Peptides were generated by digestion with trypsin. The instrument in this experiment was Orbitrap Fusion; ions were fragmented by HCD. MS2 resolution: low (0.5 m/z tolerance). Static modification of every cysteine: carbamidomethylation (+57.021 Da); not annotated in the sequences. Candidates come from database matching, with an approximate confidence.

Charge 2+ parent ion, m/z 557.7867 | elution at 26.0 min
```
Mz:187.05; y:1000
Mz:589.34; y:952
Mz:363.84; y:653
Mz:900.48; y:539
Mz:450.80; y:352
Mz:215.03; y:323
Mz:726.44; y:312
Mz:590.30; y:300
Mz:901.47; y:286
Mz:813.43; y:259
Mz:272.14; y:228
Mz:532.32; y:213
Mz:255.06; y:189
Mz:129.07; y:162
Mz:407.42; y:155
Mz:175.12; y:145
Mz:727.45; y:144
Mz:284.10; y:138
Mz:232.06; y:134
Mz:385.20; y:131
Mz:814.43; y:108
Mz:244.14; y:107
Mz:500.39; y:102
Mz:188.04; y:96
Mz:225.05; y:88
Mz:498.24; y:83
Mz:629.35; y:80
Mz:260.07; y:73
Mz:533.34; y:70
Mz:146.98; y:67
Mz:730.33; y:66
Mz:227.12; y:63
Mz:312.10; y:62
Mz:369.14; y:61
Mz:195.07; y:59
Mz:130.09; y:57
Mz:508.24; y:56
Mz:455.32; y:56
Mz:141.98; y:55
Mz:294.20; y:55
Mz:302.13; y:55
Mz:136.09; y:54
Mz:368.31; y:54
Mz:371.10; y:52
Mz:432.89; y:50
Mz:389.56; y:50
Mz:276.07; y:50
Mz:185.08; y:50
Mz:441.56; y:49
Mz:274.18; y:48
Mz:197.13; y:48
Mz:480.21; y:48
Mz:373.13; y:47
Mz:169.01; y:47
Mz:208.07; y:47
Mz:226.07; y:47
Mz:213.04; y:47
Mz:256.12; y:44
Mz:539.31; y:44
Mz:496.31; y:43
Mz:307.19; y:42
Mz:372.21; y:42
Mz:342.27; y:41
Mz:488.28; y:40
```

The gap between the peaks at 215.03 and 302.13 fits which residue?
Gap: 87.10 | Match: serine (S) | Residue mass: 87.03

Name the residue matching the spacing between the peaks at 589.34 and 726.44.
The gap is 137.10, which matches histidine (H), residue mass 137.06.

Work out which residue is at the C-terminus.
R, arginine.

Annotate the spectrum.
175.12: y1
272.14: y2
385.20: y3
532.32: y4
589.34: y5
726.44: y6
363.84: y6^2+
813.43: y7
407.42: y7^2+
900.48: y8
450.80: y8^2+
500.39: y9^2+
215.03: b2
302.13: b3
730.33: b7
368.31: y3-17
197.13: b2-18
284.10: b3-18
371.10: b4-18
508.24: b5-18
187.05: a2
274.18: a3
498.24: a5
533.34: y4 isotope
590.30: y5 isotope
727.45: y6 isotope
814.43: y7 isotope
901.47: y8 isotope

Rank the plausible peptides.
DVSSHGFLPR
Match confidence: 99%
Alternatives: nothing close

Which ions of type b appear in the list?
b2, b3 and b7.

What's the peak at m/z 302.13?
The peak at m/z 302.13 belongs to b3, i.e. the first 3 residues (DVS), charge 1+.

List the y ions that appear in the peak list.
y1, y2, y3, y4, y5, y6, y7, y8 and y9.